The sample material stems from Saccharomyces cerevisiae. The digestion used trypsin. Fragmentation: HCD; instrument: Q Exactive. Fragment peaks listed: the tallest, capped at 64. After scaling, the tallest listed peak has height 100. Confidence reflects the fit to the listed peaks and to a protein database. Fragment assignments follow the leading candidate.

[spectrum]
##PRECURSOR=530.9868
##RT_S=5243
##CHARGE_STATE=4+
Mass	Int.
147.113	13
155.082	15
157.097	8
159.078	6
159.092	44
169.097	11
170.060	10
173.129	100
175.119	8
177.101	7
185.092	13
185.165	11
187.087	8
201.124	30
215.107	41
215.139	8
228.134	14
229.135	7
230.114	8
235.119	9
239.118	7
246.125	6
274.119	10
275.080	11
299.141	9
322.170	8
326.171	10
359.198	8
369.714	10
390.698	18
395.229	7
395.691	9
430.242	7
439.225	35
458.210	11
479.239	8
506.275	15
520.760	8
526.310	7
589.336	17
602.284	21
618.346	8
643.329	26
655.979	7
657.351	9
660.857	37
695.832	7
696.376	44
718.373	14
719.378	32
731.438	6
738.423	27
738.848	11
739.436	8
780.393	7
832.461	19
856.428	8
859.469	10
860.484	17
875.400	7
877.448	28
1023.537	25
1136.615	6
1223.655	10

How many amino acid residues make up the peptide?
Peptide length = 16 residues.

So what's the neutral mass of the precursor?
It is 2119.918 Da, since (m/z − 1.00728) × 4 gives that value.

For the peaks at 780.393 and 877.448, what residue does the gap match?
The observed gap, 97.055, agrees with the residue mass of proline (P), 97.053.

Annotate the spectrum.
175.119  y1
506.275  y4
643.329  y5
322.170  y5^2
780.393  y6
390.698  y6^2
877.448  y7
439.225  y7^2
520.760  y8^2
602.284  y9^2
738.848  y11^2
875.400  y13^2
275.080  b2
159.092  immonium W

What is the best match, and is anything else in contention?
[Carbamidomethyl]-GC[Carbamidomethyl]PSWSWYYPHHYAPR
Probability: 85%
Could also be: other (15%)

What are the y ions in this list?
y1, y4, y5, y6, y7, y8, y9, y11 and y13.

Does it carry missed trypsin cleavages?
Zero missed sites.

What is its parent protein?
5'-3' exoribonuclease 1 (XRN1, P22147), residues 551 to 566.